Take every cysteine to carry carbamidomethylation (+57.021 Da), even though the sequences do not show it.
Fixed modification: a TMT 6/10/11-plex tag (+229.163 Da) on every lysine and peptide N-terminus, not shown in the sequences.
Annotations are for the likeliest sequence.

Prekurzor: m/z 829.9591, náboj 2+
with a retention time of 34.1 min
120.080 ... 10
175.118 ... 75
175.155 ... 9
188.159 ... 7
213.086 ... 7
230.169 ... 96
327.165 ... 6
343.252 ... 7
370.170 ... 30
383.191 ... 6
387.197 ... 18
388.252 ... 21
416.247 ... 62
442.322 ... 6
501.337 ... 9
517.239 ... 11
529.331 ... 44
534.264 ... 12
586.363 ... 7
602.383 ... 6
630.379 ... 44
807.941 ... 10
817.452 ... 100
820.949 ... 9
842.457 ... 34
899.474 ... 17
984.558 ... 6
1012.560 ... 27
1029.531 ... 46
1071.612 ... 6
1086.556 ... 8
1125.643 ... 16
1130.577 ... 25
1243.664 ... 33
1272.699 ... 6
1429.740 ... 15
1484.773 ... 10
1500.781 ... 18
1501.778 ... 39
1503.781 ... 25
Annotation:
y1 175.118
y3 387.197
y4 534.264
y7 817.452
y9 1029.531
y10 1130.577
y11 1243.664
b1 416.247
b2 529.331
b3 630.379
b5 842.457
b6 899.474
b7 1012.560
b8 1125.643
y3-NH3 370.170
y4-NH3 517.239
a1 388.252
a2 501.337
a3 602.383
precursor-H2O++ 820.949
PD internal 213.086
PDGL internal 383.191
immonium F 120.080
intact tag 230.169
Likeliest peptide: WLTPDGLIFPDR
Assignment confidence: 99%
Close rivals: none found
Calculated monoisotopic mass: 1657.9031 Da
Mass error: +0.3 ppm
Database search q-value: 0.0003
From protein: type I protein arginine methyltransferase (prmt1, A0A292SXQ0)
Position in protein: 182-193
Species: Gallus gallus

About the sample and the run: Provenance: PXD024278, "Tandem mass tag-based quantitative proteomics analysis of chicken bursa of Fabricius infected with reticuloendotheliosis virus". The sample derives from Gallus gallus. Experimental condition: strain: specific-pathogen-free chicken; material: bursa of Fabricius; fraction: 8. Digestion: trypsin. Acquisition details: instrument Q Exactive Plus, fragmentation HCD.